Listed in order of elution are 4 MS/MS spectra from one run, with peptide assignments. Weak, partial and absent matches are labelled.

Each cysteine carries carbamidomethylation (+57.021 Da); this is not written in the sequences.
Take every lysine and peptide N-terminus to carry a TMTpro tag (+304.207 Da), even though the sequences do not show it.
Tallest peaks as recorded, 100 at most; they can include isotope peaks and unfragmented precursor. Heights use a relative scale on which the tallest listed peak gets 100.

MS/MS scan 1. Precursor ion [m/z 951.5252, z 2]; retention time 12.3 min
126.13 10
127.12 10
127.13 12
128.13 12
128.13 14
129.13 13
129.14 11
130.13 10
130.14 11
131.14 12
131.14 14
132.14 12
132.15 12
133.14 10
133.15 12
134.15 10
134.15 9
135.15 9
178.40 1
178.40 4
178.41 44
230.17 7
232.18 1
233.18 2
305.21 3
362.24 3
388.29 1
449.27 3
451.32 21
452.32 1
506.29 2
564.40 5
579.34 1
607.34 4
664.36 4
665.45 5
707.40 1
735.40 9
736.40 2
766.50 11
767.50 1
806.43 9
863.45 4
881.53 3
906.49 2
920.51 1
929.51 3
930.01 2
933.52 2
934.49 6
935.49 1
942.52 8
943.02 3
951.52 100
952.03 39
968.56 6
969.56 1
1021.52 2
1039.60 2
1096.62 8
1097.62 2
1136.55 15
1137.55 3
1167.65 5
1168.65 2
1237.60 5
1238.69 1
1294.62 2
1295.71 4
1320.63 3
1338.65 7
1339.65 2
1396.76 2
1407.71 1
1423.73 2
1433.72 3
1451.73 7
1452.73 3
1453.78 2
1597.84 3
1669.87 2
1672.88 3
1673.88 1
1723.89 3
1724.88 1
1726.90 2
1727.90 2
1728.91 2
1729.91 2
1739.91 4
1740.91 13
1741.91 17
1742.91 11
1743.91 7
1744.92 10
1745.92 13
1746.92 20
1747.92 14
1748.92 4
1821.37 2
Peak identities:
  451.32 y1 +K
  564.40 y2 +I
  665.45 y3 +T
  766.50 y4 +T
  881.53 y5 +D
  968.56 y6 +S
  1039.60 y7 +A
  1096.62 y8 +G
  1167.65 y9 +A
  1238.69 y10 +A
  1295.71 y11 +G
  1396.76 y12 +T
  1453.78 y13 +G
  362.24 b1 +G
  449.27 b2 +S
  506.29 b3 +G
  607.34 b4 +T
  664.36 b5 +G
  735.40 b6 +A
  806.43 b7 +A
  863.45 b8 +G
  934.49 b9 +A
  1021.52 b10 +S
  1136.55 b11 +D
  1237.60 b12 +T
  1338.65 b13 +T
  1451.73 b14 +I
  1320.63 b13-18
  1433.72 b14-18
  579.34 a4
  707.40 a6
  906.49 a9
  1423.73 a14
  942.52 prec-18^2
  951.52 prec^2
  305.21 cleaved tag
  126.13 tag reporter
  127.12 tag reporter
  127.13 tag reporter
  128.13 tag reporter
  128.13 tag reporter
  129.13 tag reporter
  129.14 tag reporter
  130.13 tag reporter
  130.14 tag reporter
  131.14 tag reporter
  131.14 tag reporter
  132.14 tag reporter
  132.15 tag reporter
  133.14 tag reporter
  133.15 tag reporter
  134.15 tag reporter
  134.15 tag reporter
  135.15 tag reporter
  452.32 y1 isotope
  736.40 b6 isotope
  767.50 y4 isotope
  935.49 b9 isotope
  943.02 prec-18^2 isotope
  952.03 prec^2 isotope
  969.56 y6 isotope
  1097.62 y8 isotope
  1137.55 b11 isotope
  1168.65 y9 isotope
  1339.65 b13 isotope
  1452.73 b14 isotope
Rank 1: GSGTGAAGASDTTIK [99%]
Modifications: only the fixed ones | Precursor mass error: +0.4 ppm | Bond coverage: 14 of 14 | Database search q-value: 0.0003

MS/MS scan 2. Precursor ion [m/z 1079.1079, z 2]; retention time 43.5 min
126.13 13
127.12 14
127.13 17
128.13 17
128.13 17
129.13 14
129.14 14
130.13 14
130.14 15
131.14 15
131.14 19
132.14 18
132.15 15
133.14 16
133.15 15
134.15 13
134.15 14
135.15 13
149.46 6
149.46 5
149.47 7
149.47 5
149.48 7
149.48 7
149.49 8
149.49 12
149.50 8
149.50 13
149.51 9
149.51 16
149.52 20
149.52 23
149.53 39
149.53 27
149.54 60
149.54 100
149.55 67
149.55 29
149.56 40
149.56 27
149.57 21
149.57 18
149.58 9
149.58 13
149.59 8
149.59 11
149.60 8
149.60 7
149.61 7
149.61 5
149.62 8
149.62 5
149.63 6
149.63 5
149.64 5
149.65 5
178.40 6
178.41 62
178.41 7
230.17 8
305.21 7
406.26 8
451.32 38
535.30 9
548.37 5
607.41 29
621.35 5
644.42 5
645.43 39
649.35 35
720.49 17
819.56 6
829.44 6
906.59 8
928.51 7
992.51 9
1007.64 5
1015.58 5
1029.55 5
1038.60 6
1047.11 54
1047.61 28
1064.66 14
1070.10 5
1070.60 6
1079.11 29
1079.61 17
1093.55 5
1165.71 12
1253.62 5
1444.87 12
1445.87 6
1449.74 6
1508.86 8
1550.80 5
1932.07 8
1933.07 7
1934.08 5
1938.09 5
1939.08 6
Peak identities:
  451.32 y1 +K
  607.41 y3 +GV
  720.49 y4 +L
  819.56 y5 +V
  906.59 y6 +S
  1007.64 y7 +T
  1064.66 y8 +G
  1165.71 y9 +T
  1508.86 y12 +PM[Oxidation]V
  406.26 b1 +T
  535.30 b2 +Q[Deamidated]
  649.35 b3 +N
  992.51 b6 +PM[Oxidation]V
  1093.55 b7 +T
  1550.80 b12
  1444.87 y12-64
  829.44 b5-64
  928.51 b6-64
  1029.55 b7-64
  621.35 a3
  1047.11 prec-64^2
  1070.10 prec-18^2
  1079.11 prec^2
  305.21 cleaved tag
  126.13 tag reporter
  127.12 tag reporter
  127.13 tag reporter
  128.13 tag reporter
  128.13 tag reporter
  129.13 tag reporter
  129.14 tag reporter
  130.13 tag reporter
  130.14 tag reporter
  131.14 tag reporter
  131.14 tag reporter
  132.14 tag reporter
  132.15 tag reporter
  133.14 tag reporter
  133.15 tag reporter
  134.15 tag reporter
  134.15 tag reporter
  135.15 tag reporter
  1047.61 prec-64^2 isotope
  1070.60 prec-18^2 isotope
  1079.61 prec^2 isotope
  1445.87 y12-64 isotope
Rank 1: TQ[Deamidated]NPM[Oxidation]VTGTSVLGVK [95%]
Modifications: deamidation on Q2 and oxidation on M5 | Precursor mass error: +0.2 ppm | Bond coverage: 11 of 14 | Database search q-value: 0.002

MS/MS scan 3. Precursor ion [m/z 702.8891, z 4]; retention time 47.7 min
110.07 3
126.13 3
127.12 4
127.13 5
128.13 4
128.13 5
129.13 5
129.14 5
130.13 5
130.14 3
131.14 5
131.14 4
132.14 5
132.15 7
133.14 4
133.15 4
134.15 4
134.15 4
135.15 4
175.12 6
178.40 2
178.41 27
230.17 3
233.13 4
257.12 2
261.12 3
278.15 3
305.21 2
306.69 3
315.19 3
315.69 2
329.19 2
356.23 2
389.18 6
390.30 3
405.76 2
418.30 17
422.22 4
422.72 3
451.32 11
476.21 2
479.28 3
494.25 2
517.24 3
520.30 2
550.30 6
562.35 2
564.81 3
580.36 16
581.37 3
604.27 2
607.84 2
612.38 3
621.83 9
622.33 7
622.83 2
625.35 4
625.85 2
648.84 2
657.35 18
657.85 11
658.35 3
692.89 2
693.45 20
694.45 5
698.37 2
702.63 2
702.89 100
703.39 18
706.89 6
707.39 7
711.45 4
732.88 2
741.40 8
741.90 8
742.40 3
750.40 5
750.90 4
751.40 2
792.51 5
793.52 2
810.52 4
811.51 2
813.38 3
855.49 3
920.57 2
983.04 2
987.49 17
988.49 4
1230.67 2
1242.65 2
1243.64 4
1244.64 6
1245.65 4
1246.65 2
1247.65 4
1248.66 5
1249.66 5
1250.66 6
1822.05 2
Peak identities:
  451.32 y1 +K
  580.36 y2 +E
  693.45 y3 +I
  792.51 y4 +V
  920.57 y5 +Q
  418.30 b1 +L
  612.38 b3 +GH
  306.69 b3^2
  711.45 b4 +V
  356.23 b4^2
  810.52 b5 +V
  405.76 b5^2
  479.28 b6^2 +M[Oxidation]
  564.81 b8^2 +GN
  1242.65 b9 +N
  621.83 b9^2
  657.35 b10^2 +A
  706.89 b11^2 +V
  750.40 b12^2 +S
  562.35 y2-18
  648.84 b10-17^2
  741.40 b12-18^2
  390.30 a1
  233.13 int PY-28
  257.12 int QQ
  261.12 int PY
  389.18 int PYQ
  476.21 int SPYQ
  517.24 int PYQQ
  110.07 immonium H
  305.21 cleaved tag
  126.13 tag reporter
  127.12 tag reporter
  127.13 tag reporter
  128.13 tag reporter
  128.13 tag reporter
  129.13 tag reporter
  129.14 tag reporter
  130.13 tag reporter
  130.14 tag reporter
  131.14 tag reporter
  131.14 tag reporter
  132.14 tag reporter
  132.15 tag reporter
  133.14 tag reporter
  133.15 tag reporter
  134.15 tag reporter
  134.15 tag reporter
  135.15 tag reporter
  581.37 y2 isotope
  622.33 b9^2 isotope
  622.83 b9^2 2nd isotope
  657.85 b10^2 isotope
  658.35 b10^2 2nd isotope
  694.45 y3 isotope
  707.39 b11^2 isotope
  741.90 b12-18^2 isotope
  742.40 b12-18^2 2nd isotope
  750.90 b12^2 isotope
  751.40 b12^2 2nd isotope
  793.52 y4 isotope
  811.51 b5 isotope
  1243.64 b9 isotope
  1244.64 b9 2nd isotope
  1245.65 b9 3rd isotope
Rank 1: LGHVVM[Oxidation]GNNAVSPYQQVIEK selected as M+1 [95%]
Modifications: oxidation on M6 | Bond coverage: 15 of 19 | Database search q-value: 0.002

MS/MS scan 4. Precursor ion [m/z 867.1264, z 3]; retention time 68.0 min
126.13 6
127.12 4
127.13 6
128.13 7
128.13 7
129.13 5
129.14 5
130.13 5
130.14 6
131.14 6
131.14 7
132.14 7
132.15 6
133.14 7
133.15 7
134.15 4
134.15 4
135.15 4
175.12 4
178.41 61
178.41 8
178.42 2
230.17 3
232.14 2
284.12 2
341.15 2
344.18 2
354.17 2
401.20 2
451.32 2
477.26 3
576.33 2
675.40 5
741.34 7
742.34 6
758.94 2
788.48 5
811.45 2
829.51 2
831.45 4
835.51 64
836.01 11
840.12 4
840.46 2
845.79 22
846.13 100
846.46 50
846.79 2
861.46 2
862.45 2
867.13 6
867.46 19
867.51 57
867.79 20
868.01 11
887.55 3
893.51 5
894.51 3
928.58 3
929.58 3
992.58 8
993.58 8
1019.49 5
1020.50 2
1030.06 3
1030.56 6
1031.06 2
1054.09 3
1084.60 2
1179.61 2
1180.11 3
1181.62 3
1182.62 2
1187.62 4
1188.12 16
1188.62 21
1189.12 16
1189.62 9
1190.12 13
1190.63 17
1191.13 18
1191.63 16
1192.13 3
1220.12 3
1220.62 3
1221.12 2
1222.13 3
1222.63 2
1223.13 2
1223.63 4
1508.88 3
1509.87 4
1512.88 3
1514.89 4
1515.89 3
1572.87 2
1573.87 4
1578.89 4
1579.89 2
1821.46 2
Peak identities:
  175.12 y1 +R
  477.26 b2 +GD
  576.33 b3 +V
  675.40 b4 +V
  788.48 b5 +I
  887.55 b6 +V
  758.94 b11^2
  1019.49 y10-64
  845.79 prec-64^3
  861.46 prec-17^3
  867.13 prec^3
  126.13 tag reporter
  127.12 tag reporter
  127.13 tag reporter
  128.13 tag reporter
  128.13 tag reporter
  129.13 tag reporter
  129.14 tag reporter
  130.13 tag reporter
  130.14 tag reporter
  131.14 tag reporter
  131.14 tag reporter
  132.14 tag reporter
  132.15 tag reporter
  133.14 tag reporter
  133.15 tag reporter
  134.15 tag reporter
  134.15 tag reporter
  135.15 tag reporter
  1020.50 y10-64 isotope
Rank 1: GDVVIVLTGW[Oxidation]RPGSGFTNTM[Oxidation]R [35%]

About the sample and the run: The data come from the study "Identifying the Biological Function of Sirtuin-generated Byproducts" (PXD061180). The sample analysed here came from Homo sapiens. The protease used was trypsin. Mass spectrometer Orbitrap Fusion Lumos, fragmentation HCD.